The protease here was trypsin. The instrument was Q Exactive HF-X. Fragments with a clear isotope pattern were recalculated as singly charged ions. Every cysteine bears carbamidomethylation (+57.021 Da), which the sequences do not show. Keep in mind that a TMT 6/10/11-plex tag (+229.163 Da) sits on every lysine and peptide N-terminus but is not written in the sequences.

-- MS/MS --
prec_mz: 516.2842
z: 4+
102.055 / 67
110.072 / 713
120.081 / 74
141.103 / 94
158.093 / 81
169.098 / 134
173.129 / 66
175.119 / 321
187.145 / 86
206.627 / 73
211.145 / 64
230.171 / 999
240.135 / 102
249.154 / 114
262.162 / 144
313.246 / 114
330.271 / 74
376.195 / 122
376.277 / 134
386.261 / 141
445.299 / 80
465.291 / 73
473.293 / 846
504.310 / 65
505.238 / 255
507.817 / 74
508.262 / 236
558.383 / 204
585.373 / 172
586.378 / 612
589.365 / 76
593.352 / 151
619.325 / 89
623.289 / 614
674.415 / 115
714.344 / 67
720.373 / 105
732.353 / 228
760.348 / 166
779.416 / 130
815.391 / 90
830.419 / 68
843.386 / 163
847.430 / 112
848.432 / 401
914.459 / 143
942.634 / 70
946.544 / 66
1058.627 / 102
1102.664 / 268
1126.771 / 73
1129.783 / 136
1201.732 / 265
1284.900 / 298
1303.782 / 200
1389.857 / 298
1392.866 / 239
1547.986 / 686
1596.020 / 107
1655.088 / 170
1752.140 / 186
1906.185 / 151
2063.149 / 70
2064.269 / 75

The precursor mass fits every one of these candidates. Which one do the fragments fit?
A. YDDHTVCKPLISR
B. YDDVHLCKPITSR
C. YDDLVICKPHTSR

A
Matched b and y ions: 8 for A, 3 for B and 3 for C.

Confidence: confident, 99%
Peak assignments: 110.072 (imm H), 158.093 (y1-NH3), 175.119 (y1), 230.171 (whole tag), 508.262 (b2), 585.373 (y5), 623.289 (b3), 732.353 (a4), 760.348 (b4), 843.386 (b5-H2O), 942.634 (y6), 1102.664 (y7), 1201.732 (y8)